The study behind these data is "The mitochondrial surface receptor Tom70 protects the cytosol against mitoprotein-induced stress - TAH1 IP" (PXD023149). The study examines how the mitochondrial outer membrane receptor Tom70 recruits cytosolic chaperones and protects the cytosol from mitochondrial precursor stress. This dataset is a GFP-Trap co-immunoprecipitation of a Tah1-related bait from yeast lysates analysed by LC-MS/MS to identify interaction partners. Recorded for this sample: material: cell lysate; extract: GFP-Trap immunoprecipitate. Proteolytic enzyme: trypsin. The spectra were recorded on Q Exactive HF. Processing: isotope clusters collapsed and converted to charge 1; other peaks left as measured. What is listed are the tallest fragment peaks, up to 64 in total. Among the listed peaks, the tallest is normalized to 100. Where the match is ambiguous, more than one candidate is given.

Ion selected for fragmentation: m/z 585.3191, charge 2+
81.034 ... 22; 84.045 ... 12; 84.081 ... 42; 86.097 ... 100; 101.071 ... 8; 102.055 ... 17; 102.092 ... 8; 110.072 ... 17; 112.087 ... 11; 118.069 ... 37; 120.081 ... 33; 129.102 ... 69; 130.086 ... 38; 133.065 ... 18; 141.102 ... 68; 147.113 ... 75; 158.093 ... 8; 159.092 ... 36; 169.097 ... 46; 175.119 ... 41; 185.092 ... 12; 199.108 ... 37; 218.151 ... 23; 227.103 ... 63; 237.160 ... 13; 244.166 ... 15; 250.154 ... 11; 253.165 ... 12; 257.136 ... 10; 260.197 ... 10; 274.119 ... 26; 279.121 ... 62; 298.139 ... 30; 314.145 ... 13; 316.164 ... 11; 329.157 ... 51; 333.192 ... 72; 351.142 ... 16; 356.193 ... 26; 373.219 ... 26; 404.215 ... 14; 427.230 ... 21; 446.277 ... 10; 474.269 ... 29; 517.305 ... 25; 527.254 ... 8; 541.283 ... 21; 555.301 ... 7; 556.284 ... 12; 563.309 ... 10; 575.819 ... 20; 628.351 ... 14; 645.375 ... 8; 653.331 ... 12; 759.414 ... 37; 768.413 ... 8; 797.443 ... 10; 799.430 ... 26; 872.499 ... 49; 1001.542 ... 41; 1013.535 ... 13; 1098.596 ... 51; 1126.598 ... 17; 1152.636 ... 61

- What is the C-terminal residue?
  Lysine, i.e. K.

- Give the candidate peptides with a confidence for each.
  APELNQAIWK
Chance of being right: 99%
Other contenders: none

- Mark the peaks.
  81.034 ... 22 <n/a>; 84.045 ... 12 <Imm-E-H2O>; 84.081 ... 42 <Imm-K-NH3>; 86.097 ... 100 <Imm-L/I>; 101.071 ... 8 <Imm-Q>; 102.055 ... 17 <Imm-E>; 102.092 ... 8 <n/a>; 110.072 ... 17 <n/a>; 112.087 ... 11 <n/a>; 118.069 ... 37 <n/a>; 120.081 ... 33 <n/a>; 129.102 ... 69 <y1-H2O>; 130.086 ... 38 <y1-NH3>; 133.065 ... 18 <n/a>; 141.102 ... 68 <a2>; 147.113 ... 75 <y1>; 158.093 ... 8 <n/a>; 159.092 ... 36 <Imm-W>; 169.097 ... 46 <b2>; 175.119 ... 41 <n/a>; 185.092 ... 12 <n/a>; 199.108 ... 37 <internal PE-CO>; 218.151 ... 23 <n/a>; 227.103 ... 63 <internal PE>; 237.160 ... 13 <n/a>; 244.166 ... 15 <n/a>; 250.154 ... 11 <n/a>; 253.165 ... 12 <n/a>; 257.136 ... 10 <n/a>; 260.197 ... 10 <n/a>; 274.119 ... 26 <n/a>; 279.121 ... 62 <n/a>; 298.139 ... 30 <b3>; 314.145 ... 13 <internal NQA>; 316.164 ... 11 <y2-NH3>; 329.157 ... 51 <n/a>; 333.192 ... 72 <y2>; 351.142 ... 16 <n/a>; 356.193 ... 26 <internal LNQ>; 373.219 ... 26 <n/a>; 404.215 ... 14 <n/a>; 427.230 ... 21 <internal LNQA>; 446.277 ... 10 <y3>; 474.269 ... 29 <n/a>; 517.305 ... 25 <n/a>; 527.254 ... 8 <n/a>; 541.283 ... 21 <y9-NH3++>; 555.301 ... 7 <n/a>; 556.284 ... 12 <n/a>; 563.309 ... 10 <n/a>; 575.819 ... 20 <n/a>; 628.351 ... 14 <y5-NH3>; 645.375 ... 8 <y5>; 653.331 ... 12 <b6>; 759.414 ... 37 <y6>; 768.413 ... 8 <n/a>; 797.443 ... 10 <n/a>; 799.430 ... 26 <n/a>; 872.499 ... 49 <y7>; 1001.542 ... 41 <y8>; 1013.535 ... 13 <n/a>; 1098.596 ... 51 <y9>; 1126.598 ... 17 <n/a>; 1152.636 ... 61 <n/a>

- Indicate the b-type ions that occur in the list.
  b2, b3 and b6.

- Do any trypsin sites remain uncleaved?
  The peptide contains none.

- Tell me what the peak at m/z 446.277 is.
  The annotation at m/z 446.277 is y3, which stands for the last 3 residues (IWK), charge 1+.